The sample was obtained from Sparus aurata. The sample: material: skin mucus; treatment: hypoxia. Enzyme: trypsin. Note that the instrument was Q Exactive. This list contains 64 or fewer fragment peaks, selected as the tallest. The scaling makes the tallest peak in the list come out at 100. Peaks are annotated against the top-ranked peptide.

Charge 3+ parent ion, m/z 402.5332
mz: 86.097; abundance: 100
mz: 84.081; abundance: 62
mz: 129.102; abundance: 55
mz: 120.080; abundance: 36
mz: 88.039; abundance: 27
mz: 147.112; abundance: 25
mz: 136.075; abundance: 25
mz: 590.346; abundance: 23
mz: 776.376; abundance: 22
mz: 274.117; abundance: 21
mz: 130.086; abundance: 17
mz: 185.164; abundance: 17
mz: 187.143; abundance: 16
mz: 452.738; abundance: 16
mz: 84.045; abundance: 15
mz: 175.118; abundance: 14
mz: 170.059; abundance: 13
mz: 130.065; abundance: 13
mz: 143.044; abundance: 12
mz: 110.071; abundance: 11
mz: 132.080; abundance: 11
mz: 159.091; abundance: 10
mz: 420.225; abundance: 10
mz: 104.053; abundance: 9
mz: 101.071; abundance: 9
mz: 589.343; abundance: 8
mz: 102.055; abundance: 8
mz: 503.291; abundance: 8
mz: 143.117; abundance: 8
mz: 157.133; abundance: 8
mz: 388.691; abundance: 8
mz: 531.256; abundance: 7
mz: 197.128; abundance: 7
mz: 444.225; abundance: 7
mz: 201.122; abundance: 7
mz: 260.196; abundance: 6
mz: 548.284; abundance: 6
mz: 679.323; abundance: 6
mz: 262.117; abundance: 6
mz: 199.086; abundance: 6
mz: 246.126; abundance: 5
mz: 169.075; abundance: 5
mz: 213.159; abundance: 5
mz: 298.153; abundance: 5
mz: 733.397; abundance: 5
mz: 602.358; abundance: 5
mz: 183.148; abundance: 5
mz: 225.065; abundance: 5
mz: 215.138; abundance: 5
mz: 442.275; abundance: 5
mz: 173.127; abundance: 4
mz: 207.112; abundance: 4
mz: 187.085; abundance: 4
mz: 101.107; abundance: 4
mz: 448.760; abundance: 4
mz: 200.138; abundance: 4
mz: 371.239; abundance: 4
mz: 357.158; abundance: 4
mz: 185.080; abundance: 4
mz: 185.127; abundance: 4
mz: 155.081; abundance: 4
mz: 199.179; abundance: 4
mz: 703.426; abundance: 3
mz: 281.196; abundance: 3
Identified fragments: 147.112 y1, 260.196 y2, 420.225 y3, 548.284 y4, 679.323 y5, 776.376 y6, 388.691 y6++, 452.738 y7++, 129.102 y1-H2O, 130.086 y1-NH3, 531.256 y4-NH3, 444.225 y7-NH3++, 88.039 a1, 274.117 a2, 357.158 int. PMQ, 84.045 Imm-Q-NH3, 84.081 Imm-K-NH3, 86.097 Imm-L/I, 101.071 Imm-Q, 101.107 Imm-K, 104.053 Imm-M, 159.091 Imm-W
Candidates, best first:
1) DWKPMQC(cam)LK (0.98)
Modifications: carbamidomethylation on C7; Elemental formula: C53H84N14O14S2; Monoisotopic mass: 1204.5733 Da; Bonds covered: 7 of 8; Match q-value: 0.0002; Taxon: Sparus aurata; Neutral mass: 1204.578 Da; Residues whose order the peaks leave open: D1-W2